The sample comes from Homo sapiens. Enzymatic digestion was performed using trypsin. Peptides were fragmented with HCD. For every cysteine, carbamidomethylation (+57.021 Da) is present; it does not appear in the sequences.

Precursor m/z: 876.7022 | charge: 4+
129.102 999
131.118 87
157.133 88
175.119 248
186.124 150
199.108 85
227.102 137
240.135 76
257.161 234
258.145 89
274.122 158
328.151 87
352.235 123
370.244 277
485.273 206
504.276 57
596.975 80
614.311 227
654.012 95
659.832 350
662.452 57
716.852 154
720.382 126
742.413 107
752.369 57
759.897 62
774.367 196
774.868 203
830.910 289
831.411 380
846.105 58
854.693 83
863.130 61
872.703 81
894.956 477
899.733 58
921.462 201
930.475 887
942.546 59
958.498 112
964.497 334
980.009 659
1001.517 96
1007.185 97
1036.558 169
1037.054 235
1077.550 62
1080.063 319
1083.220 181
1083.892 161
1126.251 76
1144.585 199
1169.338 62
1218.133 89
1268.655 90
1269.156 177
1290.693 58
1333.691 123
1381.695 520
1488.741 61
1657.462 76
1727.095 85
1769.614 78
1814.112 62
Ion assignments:
175.119: y1 +R
504.276: y4 +ISE
659.832: y11²⁺
774.367: y13²⁺ +ND
830.910: y14²⁺ +L
894.956: y15²⁺ +K
596.975: y15³⁺
930.475: y16²⁺ +A
980.009: y17²⁺ +V
1036.558: y18²⁺ +L
1080.063: y19²⁺ +S
720.382: y19³⁺
1144.585: y20²⁺ +E
1218.133: y21²⁺ +F
1268.655: y22²⁺ +T
846.105: y22³⁺
1381.695: y24²⁺ +PE
921.462: y24³⁺
1007.185: y26³⁺ +EK
1083.220: y28³⁺ +ID
257.161: b3 +AGK
370.244: b4 +I
485.273: b5 +D
614.311: b6 +E
742.413: b7 +K
716.852: b13²⁺
240.135: b3-NH3
352.235: b4-H2O
186.124: int. GK
199.108: int. PE-CO
227.102: int. PE
258.145: int. EK
328.151: int. PET
774.868: y13²⁺ 13C
831.411: y14²⁺ 13C
1037.054: y18²⁺ 13C
1269.156: y22²⁺ 13C
Matches:
  AGKIDEKPETFESLVAKLNDAERELSEISER (confident)
PTMs: none | Elemental formula: C150H247N41O55 | Precursor error: +0.2 ppm | Explained intensity: 71% | Backbone bonds with an ion: 18 of 30 | Source protein: Kanadaptin (SLC4A1AP, Q9BWU0) | Position in protein: 435-465 | Taxon: Homo sapiens